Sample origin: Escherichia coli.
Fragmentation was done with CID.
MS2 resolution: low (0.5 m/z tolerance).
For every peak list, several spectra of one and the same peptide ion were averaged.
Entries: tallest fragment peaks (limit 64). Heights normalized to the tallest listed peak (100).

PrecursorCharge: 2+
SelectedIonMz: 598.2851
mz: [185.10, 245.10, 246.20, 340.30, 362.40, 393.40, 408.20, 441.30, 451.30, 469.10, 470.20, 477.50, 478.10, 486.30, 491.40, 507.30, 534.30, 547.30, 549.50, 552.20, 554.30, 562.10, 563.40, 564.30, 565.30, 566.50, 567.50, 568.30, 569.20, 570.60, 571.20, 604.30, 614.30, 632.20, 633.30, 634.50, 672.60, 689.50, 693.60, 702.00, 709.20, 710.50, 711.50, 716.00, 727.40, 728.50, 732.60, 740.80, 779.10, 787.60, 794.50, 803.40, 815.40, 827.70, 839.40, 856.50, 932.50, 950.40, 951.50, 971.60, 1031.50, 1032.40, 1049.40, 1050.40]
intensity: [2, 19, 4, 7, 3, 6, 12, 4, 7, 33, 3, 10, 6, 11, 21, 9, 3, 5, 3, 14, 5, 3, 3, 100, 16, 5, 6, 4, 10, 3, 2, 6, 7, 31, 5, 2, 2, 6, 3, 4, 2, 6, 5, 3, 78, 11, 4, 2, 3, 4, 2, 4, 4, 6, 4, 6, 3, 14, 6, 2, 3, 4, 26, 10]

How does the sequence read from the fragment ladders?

The neutral mass calculated from the precursor m/z 598.2851 and charge 2+ is 1194.556 Da.

Reading the y ions from the C-terminus, with water plus a proton (19.018) as the start:
y ion 393.40: +374.38 = a gap (residues unknown)
y ion 507.30: +113.90 = N
y ion 564.30: +57.00 = G
y ion 727.40: +163.10 = Y
y ion 856.50: +129.10 = E
y ion 971.60: +115.10 = D
From the end of the y ladder to the whole peptide (MH+): 223.96 = a gap that fits H + S (order open)

From the N-terminus, the b series, with one proton (1.007) as its origin:
b ion 340.30: +339.29 = a gap (residues unknown)
b ion 469.10: +128.80 = E
b ion 632.20: +163.10 = Y
b ion 803.40: +171.20 = a gap that fits G + N (order open)
b ion 950.40: +147.00 = F
b ion 1049.40: +99.00 = V
Interval from the last b ion to the full peptide (MH+ less H2O): 128.15 = K/Q

Putting the steps together: {223.96}DEYGNFV(K/Q). This is not a full sequence.

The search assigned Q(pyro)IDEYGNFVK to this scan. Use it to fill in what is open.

223.96: Q(pyro)I, 224.116 by calculation
The peptide's calculated mass is 1194.556 Da.

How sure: firm, 99%
Annotated peaks: {"340.30": "b3", "393.40": "y3", "441.30": "a4", "451.30": "b4-H2O", "469.10": "b4", "470.20": "b4 iso1", "477.50": "y8-H2O^2", "486.30": "y8^2", "507.30": "y4", "547.30": "y5-NH3", "564.30": "y5", "565.30": "y5 iso1", "604.30": "a5", "614.30": "b5-H2O", "632.20": "b5", "633.30": "b5 iso1", "727.40": "y6", "728.50": "y6 iso1", "803.40": "b7", "839.40": "y7-NH3", "856.50": "y7", "932.50": "b8-H2O", "950.40": "b8", "951.50": "b8 iso1", "971.60": "y8", "1031.50": "b9-H2O", "1032.40": "b9-NH3", "1049.40": "b9", "1050.40": "b9 iso1"}